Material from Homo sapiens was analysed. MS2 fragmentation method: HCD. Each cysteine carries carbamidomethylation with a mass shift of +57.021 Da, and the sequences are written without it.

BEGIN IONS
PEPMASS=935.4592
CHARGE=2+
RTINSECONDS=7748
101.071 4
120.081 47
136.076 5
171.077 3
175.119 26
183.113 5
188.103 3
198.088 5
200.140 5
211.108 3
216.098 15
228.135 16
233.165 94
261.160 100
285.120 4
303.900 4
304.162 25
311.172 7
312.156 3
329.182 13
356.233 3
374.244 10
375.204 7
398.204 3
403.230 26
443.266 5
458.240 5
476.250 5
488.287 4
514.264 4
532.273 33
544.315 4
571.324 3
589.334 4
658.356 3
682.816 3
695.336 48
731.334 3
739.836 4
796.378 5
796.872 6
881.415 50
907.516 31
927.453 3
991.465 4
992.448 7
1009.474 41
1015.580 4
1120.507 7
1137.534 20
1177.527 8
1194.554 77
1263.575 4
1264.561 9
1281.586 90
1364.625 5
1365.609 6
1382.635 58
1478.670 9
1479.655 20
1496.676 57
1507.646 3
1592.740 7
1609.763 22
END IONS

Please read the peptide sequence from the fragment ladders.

Precursor at m/z 935.4592 and 2+, hence neutral mass 1868.904 Da.

y ladder, starting at 19.018 for water plus a proton, read from the C-terminus:
y1 175.119: +156.101 = R
y2 304.162: +129.043 = E
y3 403.230: +99.068 = V
y4 532.273: +129.043 = E
y5 695.336: +163.063 = Y
y6 881.415: +186.079 = W
y7 1009.474: +128.059 = Q
y8 1137.534: +128.060 = Q
y9 1194.554: +57.020 = G
y10 1281.586: +87.032 = S
y11 1382.635: +101.049 = T
y12 1496.676: +114.041 = N
y13 1609.763: +113.087 = L/I
Last y -> MH+ (whole peptide): 260.15 = a gap, perhaps F + L/I

Take a proton (1.007) as the start and read the b series from the N-terminus:
b2 261.160: +260.153 = a gap, perhaps F + L/I
b3 374.244: +113.084 = L/I
b4 488.287: +114.043 = N
b5 589.334: +101.047 = T

Combined: <gap 260.153>LNTSGQQWYEVER. These steps give only the mass of each gap. L is written for L/I.

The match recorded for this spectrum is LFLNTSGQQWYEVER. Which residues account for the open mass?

Gap 260.153 -> LF (260.152)
Calculated mass 1868.906 Da; observed 1868.904 Da.

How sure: very high
Matched peaks: y1 (175.12), y2 (304.16), y3 (403.23), y4 (532.27), y5 (695.34), y6 (881.42), y7 (1009.47), y8 (1137.53), y9 (1194.55), y10 (1281.59), y11 (1382.64), y12 (1496.68), y13 (1609.76), b2 (261.16), b3 (374.24), b4 (488.29), b5 (589.33), y4-H2O (514.26), y7-H2O (991.47), y7-NH3 (992.45), y8-NH3 (1120.51), y9-NH3 (1177.53), y10-H2O (1263.58), y10-NH3 (1264.56), y11-H2O (1364.63), y11-NH3 (1365.61), y11-H2O²⁺ (682.82), y12-H2O (1478.67), y12-NH3 (1479.66), y12-H2O²⁺ (739.84), y13-NH3 (1592.74), y13-H2O²⁺ (796.38), y13-NH3²⁺ (796.87), b3-H2O (356.23), b5-H2O (571.32), b6-H2O (658.36), a2 (233.17), int(NT-CO) (188.10), int(NT-H2O) (198.09), int(LN-CO) (200.14), int(NT) (216.10), int(LN) (228.14), int(LNT-H2O) (311.17), int(LNT) (329.18), int(FLN) (375.20), int(FLNT) (476.25), Q immonium (101.07), F immonium (120.08), Y immonium (136.08)